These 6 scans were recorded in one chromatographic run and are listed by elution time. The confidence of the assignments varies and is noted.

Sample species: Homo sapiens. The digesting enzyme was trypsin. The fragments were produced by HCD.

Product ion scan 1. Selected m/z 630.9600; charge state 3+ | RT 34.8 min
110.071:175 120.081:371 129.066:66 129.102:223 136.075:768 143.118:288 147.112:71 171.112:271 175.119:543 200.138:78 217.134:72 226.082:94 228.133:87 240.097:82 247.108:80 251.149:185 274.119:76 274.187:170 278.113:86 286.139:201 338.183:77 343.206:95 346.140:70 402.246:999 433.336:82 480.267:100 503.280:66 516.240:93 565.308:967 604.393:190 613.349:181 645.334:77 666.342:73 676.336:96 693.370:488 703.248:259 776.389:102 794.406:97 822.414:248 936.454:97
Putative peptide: VADFTEQYNEQYGAVR at M+1 (90%)
Calculated mass: 1888.8592 Da; Cleavages seen: 9 of 15
Peak annotations:
110.071 175 n/a
120.081 371 Imm-F
129.066 66 internal GA
129.102 223 n/a
136.075 768 Imm-Y
143.118 288 a2
147.112 71 n/a
171.112 271 b2
175.119 543 y1
200.138 78 n/a
217.134 72 n/a
226.082 94 n/a
228.133 87 internal GAV
240.097 82 n/a
247.108 80 n/a
251.149 185 n/a
274.119 76 n/a
274.187 170 y2
278.113 86 internal YN
286.139 201 b3
338.183 77 n/a
343.206 95 n/a
346.140 70 n/a
402.246 999 y4
433.336 82 n/a
480.267 100 n/a
503.280 66 n/a
516.240 93 b5-H2O
565.308 967 y5
604.393 190 n/a
613.349 181 n/a
645.334 77 n/a
666.342 73 n/a
676.336 96 y6-NH3
693.370 488 y6
703.248 259 n/a
776.389 102 n/a
794.406 97 n/a
822.414 248 y7
936.454 97 y8

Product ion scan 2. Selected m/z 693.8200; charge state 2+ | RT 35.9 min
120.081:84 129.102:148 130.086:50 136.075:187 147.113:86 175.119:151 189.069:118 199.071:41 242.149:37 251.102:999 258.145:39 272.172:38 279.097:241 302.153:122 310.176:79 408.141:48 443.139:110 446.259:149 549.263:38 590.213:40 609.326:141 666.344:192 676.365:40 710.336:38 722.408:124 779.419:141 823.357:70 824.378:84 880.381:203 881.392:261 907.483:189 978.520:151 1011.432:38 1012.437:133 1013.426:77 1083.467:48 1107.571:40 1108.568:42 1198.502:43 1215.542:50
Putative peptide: DYEAGQLYGLEK at M+1 (90%)
Calculated mass: 1384.6511 Da; Cleavages seen: 7 of 11
Peak annotations:
120.081 84 n/a
129.102 148 y1-H2O
130.086 50 y1-NH3
136.075 187 Imm-Y
147.113 86 y1
175.119 151 n/a
189.069 118 n/a
199.071 41 n/a
242.149 37 internal QL
251.102 999 a2
258.145 39 y2-H2O
272.172 38 n/a
279.097 241 b2
302.153 122 n/a
310.176 79 n/a
408.141 48 b3
443.139 110 n/a
446.259 149 y4
549.263 38 n/a
590.213 40 n/a
609.326 141 y5
666.344 192 n/a
676.365 40 n/a
710.336 38 n/a
722.408 124 y6
779.419 141 n/a
823.357 70 n/a
824.378 84 n/a
880.381 203 n/a
881.392 261 n/a
907.483 189 y8
978.520 151 y9
1011.432 38 n/a
1012.437 133 n/a
1013.426 77 n/a
1083.467 48 n/a
1107.571 40 y10
1108.568 42 y10 iso1
1198.502 43 n/a
1215.542 50 n/a

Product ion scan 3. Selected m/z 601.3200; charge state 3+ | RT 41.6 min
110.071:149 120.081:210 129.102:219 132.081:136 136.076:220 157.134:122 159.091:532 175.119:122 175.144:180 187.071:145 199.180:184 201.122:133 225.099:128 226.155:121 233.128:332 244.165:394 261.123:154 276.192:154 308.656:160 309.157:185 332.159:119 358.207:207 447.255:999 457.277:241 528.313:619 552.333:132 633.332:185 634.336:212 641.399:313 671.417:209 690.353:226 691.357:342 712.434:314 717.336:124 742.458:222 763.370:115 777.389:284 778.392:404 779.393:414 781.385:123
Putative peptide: LLTNMAGEPYAIAVNPK (90%)
Calculated mass: 1800.9444 Da; Cleavages seen: 6 of 16
Peak annotations:
110.071 149 n/a
120.081 210 n/a
129.102 219 y1-H2O
132.081 136 n/a
136.076 220 Imm-Y
157.134 122 n/a
159.091 532 n/a
175.119 122 n/a
175.144 180 n/a
187.071 145 n/a
199.180 184 a2
201.122 133 n/a
225.099 128 n/a
226.155 121 y2-H2O
233.128 332 n/a
244.165 394 y2
261.123 154 n/a
276.192 154 n/a
308.656 160 n/a
309.157 185 n/a
332.159 119 internal PYA
358.207 207 y3
447.255 999 n/a
457.277 241 y4
528.313 619 y5
552.333 132 n/a
633.332 185 n/a
634.336 212 n/a
641.399 313 y6
671.417 209 n/a
690.353 226 n/a
691.357 342 n/a
712.434 314 y7
717.336 124 n/a
742.458 222 n/a
763.370 115 n/a
777.389 284 n/a
778.392 404 n/a
779.393 414 y15-H2O 2+
781.385 123 n/a

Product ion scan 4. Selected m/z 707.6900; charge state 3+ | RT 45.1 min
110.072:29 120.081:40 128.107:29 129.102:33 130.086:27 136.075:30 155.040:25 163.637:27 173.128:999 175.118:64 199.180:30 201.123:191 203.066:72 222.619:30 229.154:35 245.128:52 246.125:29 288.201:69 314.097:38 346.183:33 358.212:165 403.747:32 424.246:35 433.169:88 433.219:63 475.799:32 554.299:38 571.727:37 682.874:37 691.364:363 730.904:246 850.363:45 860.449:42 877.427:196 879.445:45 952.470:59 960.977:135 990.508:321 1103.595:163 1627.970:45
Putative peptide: SLSDEEPFLILADHHEIR (99%)
Calculated mass: 2120.0538 Da; Cleavages seen: 9 of 17
Peak annotations:
110.072 29 Imm-H
120.081 40 Imm-F
128.107 29 n/a
129.102 33 n/a
130.086 27 n/a
136.075 30 n/a
155.040 25 n/a
163.637 27 n/a
173.128 999 a2
175.118 64 y1
199.180 30 n/a
201.123 191 b2
203.066 72 internal SD
222.619 30 n/a
229.154 35 n/a
245.128 52 internal PF
246.125 29 n/a
288.201 69 y2
314.097 38 n/a
346.183 33 y5 2+
358.212 165 internal PFL
403.747 32 n/a
424.246 35 n/a
433.169 88 n/a
433.219 63 n/a
475.799 32 n/a
554.299 38 y4
571.727 37 n/a
682.874 37 n/a
691.364 363 y5
730.904 246 y12 2+
850.363 45 n/a
860.449 42 n/a
877.427 196 y7
879.445 45 n/a
952.470 59 y16-NH3 2+
960.977 135 y16 2+
990.508 321 y8
1103.595 163 y9
1627.970 45 n/a

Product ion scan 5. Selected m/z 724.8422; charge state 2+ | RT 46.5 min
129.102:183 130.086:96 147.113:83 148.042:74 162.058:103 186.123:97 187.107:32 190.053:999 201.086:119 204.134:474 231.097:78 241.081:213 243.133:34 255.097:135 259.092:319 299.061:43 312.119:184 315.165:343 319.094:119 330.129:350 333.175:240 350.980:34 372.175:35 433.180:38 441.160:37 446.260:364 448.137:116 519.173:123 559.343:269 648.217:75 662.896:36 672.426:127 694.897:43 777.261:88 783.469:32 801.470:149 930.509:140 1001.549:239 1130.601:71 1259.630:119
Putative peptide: [Acetyl]-M[Oxidation]EEAEELLLEGK (99%)
Calculated mass: 1447.6752 Da; Cleavages seen: 11 of 11
Peak annotations:
129.102 183 y1-H2O
130.086 96 y1-NH3
147.113 83 y1
148.042 74 n/a
162.058 103 a1
186.123 97 y2-H2O
187.107 32 y2-NH3
190.053 999 b1
201.086 119 internal EA
204.134 474 y2
231.097 78 internal EE-CO
241.081 213 internal EE-H2O
243.133 34 internal EL
255.097 135 b2-CH4SO
259.092 319 internal EE
299.061 43 n/a
312.119 184 internal EEA-H2O
315.165 343 y3-H2O
319.094 119 b2
330.129 350 internal EEA
333.175 240 y3
350.980 34 n/a
372.175 35 internal EEL
433.180 38 n/a
441.160 37 n/a
446.260 364 y4
448.137 116 b3
519.173 123 b4
559.343 269 y5
648.217 75 b5
662.896 36 n/a
672.426 127 y6
694.897 43 n/a
777.261 88 b6
783.469 32 n/a
801.470 149 y7
930.509 140 y8
1001.549 239 y9
1130.601 71 y10
1259.630 119 y11

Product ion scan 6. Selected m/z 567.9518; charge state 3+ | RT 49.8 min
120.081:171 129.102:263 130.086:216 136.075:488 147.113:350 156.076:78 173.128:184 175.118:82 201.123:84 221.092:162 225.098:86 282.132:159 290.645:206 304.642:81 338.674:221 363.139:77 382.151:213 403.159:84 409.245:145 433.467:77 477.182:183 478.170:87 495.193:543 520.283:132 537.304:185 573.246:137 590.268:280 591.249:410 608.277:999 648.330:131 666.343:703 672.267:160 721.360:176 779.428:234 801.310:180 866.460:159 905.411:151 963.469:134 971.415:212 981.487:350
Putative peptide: N[Deamidated]HQNLLDSLEQYVK (45%); or NHQN[Deamidated]LLDSLEQYVK (40%); or NHQ[Deamidated]NLLDSLEQYVK (15%)
Peak annotations for the leading candidate:
120.081 171 n/a
129.102 263 y1-H2O
130.086 216 y1-NH3
136.075 488 Imm-Y
147.113 350 y1
156.076 78 n/a
173.128 184 internal SL-CO
175.118 82 n/a
201.123 84 internal SL
221.092 162 n/a
225.098 86 a2
282.132 159 n/a
290.645 206 n/a
304.642 81 b5 2+
338.674 221 n/a
363.139 77 b3-H2O
382.151 213 n/a
403.159 84 n/a
409.245 145 y3
433.467 77 n/a
477.182 183 b4-H2O
478.170 87 b4-NH3
495.193 543 b4
520.283 132 n/a
537.304 185 y4
573.246 137 n/a
590.268 280 b5-H2O
591.249 410 b5-NH3
608.277 999 b5
648.330 131 y5-H2O
666.343 703 y5
672.267 160 n/a
721.360 176 b6
779.428 234 y6
801.310 180 n/a
866.460 159 y7
905.411 151 b8-H2O
963.469 134 y8-H2O
971.415 212 n/a
981.487 350 y8